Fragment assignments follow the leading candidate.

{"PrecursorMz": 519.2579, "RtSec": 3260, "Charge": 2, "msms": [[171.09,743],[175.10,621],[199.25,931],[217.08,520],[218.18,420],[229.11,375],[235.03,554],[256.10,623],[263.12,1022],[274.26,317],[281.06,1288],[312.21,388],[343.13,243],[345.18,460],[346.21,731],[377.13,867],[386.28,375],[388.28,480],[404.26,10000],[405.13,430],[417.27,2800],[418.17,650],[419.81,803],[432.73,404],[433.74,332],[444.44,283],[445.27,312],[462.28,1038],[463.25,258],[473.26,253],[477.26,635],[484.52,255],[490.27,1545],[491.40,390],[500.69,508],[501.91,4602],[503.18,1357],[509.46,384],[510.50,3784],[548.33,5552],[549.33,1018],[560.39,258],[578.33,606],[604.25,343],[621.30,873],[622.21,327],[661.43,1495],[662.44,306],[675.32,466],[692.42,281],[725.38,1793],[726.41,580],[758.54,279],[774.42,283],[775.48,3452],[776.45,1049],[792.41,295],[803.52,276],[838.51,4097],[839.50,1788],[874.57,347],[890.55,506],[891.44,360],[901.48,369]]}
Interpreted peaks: 218.18 is y2 +AK; 346.21 is y3 +Q; 417.27 is y4 +A; 548.33 is y5 +M; 661.43 is y6 +L; 775.48 is y7 +N; 388.28 is y7(2+); 890.55 is y8 +D; 263.12 is b2 +FD; 377.13 is b3 +N; 490.27 is b4 +L; 621.30 is b5 +M; 692.42 is b6 +A; 891.44 is b8 +QA; 473.26 is b4-NH3; 604.25 is b5-NH3; 675.32 is b6-NH3; 462.28 is a4; 792.41 is a7; 510.50 is parent-H2O(2+); 418.17 is y4 M+1; 491.40 is b4 M+1; 549.33 is y5 M+1; 622.21 is b5 M+1; 662.44 is y6 M+1; 776.45 is y7 M+1
Likeliest peptide: FDNLMAQAK, 99%
Modified residues: none; Elemental formula: C45H72N12O14S; Monoisotopic mass: 1036.5012 Da; Bonds covered: 8 of 8; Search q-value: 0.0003; Protein match: Oligopeptide transport system substrate-binding protein (HNR31_002944, A0A7V9Z8X6); Organism: Thermaerobacillus caldiproteolyticus; Stretches of unproven order: none

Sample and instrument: The material is from Thermaerobacillus caldiproteolyticus. Conditions of this sample: strain: 1A02591; material: culture supernatant (secretome); medium: casein medium (0.3% casein, 0.2% yeast extract, artificial seawater, pH 7.5); time: 12 h growth at 55°C; extract: TCA/acetone precipitated proteins, trypsin digest; genome: JAEILW000000000. Digestion: trypsin. The spectra come from LTQ Orbitrap Elite, and fragmentation was by CID. Fragments were measured at unit resolution, so match them within 0.5 m/z.